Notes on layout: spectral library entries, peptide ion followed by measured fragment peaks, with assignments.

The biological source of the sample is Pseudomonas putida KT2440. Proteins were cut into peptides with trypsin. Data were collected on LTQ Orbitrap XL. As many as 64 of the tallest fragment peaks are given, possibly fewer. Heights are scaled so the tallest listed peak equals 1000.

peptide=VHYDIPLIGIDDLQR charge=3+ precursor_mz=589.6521
  129.102 <297>
  136.076 <130> (Y immonium)
  143.118 <121>
  175.119 <257> (y1)
  237.135 <111> (b2)
  363.183 <73> (b6^2)
  416.262 <188> (y3)
  435.272 <38>
  515.223 <180> (b4)
  531.289 <201> (y4)
  548.357 <221>
  600.313 <64> (a5)
  628.307 <723> (b5)
  646.313 <521> (y5)
  677.392 <153>
  725.359 <70> (b6)
  759.404 <79> (y6)
  816.421 <1000> (y7)
  838.445 <350> (b7)
  929.499 <142> (y8)
Certainty: near certain

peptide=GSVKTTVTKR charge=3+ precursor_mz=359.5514
  84.045 <38>
  84.081 <639> (K-NH3 immonium)
  86.097 <143>
  99.055 <36>
  117.067 <167> (a2)
  129.102 <1000>
  131.082 <37>
  175.119 <537> (y1)
  202.635 <95> (y3^2)
  303.213 <130> (y2)
  340.181 <146>
  340.547 <84> (y9^3)
  341.015 <39>
  353.186 <83>
  353.551 <220> (prec-H2O^3)
  395.195 <79>
  403.229 <77>
  404.263 <857> (y3)
  417.266 <246> (y7^2)
  459.244 <565>
  476.311 <78>
  556.310 <42> (b6-H2O)
  604.373 <38> (y5)
  705.417 <90> (y6)
Certainty: near certain

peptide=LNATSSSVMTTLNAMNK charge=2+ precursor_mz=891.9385
  129.103 <78> (y1-H2O)
  199.180 <287>
  227.175 <1000>
  228.134 <945> (b2)
  261.154 <78> (y2)
  299.171 <329> (b3)
  340.258 <780>
  577.272 <293> (y5)
  791.410 <194> (y7)
  1023.493 <823> (y9)
  1044.545 <187>
  1054.592 <356>
  1101.558 <957>
  1122.571 <196> (y10)
  1202.617 <877>
  1203.594 <186>
  1209.581 <307> (y11)
  1273.641 <796>
  1296.620 <389> (y12)
  1344.686 <978>
  1383.659 <581> (y13)
  1484.691 <294> (y14)
Certainty: near certain